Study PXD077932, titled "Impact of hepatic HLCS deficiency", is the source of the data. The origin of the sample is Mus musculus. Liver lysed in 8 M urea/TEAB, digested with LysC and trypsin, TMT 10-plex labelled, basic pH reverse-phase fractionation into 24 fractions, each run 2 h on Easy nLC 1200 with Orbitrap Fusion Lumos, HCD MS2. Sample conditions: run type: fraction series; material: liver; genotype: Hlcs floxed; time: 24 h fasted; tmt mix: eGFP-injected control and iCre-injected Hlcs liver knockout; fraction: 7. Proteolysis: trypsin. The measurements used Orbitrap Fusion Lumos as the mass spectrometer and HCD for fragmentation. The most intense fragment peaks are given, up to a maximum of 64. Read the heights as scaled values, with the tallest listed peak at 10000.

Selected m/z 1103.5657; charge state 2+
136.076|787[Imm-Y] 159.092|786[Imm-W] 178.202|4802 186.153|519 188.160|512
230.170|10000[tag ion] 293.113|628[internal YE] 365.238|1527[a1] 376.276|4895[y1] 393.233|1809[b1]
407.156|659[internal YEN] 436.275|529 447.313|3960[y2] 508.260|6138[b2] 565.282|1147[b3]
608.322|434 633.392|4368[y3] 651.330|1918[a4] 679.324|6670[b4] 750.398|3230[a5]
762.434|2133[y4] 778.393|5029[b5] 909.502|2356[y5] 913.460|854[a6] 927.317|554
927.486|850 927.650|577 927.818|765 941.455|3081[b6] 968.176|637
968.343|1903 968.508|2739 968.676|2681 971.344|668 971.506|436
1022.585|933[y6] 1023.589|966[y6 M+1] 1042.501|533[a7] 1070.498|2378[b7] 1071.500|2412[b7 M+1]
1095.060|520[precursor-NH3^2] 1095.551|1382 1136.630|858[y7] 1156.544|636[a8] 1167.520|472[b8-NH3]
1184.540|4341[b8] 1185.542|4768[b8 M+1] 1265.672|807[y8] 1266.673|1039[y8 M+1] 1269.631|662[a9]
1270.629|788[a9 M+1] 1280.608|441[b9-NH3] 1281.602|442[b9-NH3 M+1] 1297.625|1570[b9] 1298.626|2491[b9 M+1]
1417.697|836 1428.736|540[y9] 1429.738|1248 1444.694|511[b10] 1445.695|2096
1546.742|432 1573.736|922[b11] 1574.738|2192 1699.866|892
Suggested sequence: (tmt)-YDGNVYENLFEWAK(tmt)
Chance of being right: 99%
Elemental formula: C98[13C]8H150N20[15N]2O29; Monoisotopic mass: 2205.1148 Da; Error: +0.9 ppm; Cleavages seen: 13 of 13; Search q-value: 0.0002; Precursor neutral mass: 2205.117 Da